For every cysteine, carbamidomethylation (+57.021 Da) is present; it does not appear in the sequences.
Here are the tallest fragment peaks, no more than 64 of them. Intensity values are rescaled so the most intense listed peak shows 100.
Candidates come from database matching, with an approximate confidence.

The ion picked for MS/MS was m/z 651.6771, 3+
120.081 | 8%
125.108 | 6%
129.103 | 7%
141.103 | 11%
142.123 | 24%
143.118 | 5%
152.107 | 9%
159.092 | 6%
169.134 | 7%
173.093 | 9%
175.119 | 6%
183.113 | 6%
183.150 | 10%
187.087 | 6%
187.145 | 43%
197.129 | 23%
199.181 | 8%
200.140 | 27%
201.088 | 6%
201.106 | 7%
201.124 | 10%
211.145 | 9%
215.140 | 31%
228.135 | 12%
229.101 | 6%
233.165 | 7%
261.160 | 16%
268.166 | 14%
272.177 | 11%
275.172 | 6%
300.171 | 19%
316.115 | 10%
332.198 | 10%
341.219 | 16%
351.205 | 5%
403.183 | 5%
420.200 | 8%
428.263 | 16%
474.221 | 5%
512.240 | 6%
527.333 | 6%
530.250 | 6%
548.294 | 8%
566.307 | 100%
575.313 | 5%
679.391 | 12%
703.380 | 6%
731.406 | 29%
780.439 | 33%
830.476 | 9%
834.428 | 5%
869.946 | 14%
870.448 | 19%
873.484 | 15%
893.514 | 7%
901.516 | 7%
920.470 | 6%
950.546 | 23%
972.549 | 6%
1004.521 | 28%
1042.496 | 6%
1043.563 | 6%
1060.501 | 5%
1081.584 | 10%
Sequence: LTAEDLTQMGITLPGHQK (confidence 0.99)
PTMs: none
Formula: C84H141N23O28S
Matched intensity: 52%
Organism: Homo sapiens
Observed mass: 1952.009 Da
Matched peaks: 275.172 = y2+, 566.307 = y5+, 679.391 = y6+, 780.439 = y7+, 950.546 = y9+, 1081.584 = y10+, 834.428 = y15++, 869.946 = y16++, 920.470 = y17++, 215.140 = b2+, 530.250 = b5+, 1060.501 = b10+, 129.103 = y1-H2O+, 703.380 = y13-H2O++, 197.129 = b2-H2O+, 268.166 = b3-H2O+, 512.240 = b5-H2O+, 1042.496 = b10-H2O+, 187.145 = a2+, 173.093 = int TA, 183.150 = int LP-CO, 201.088 = int AE, 211.145 = int LP, 316.115 = int AED, 420.200 = int PGHQ, 870.448 = y16++ isotope

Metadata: organism=Homo sapiens. The data were collected using HCD fragmentation.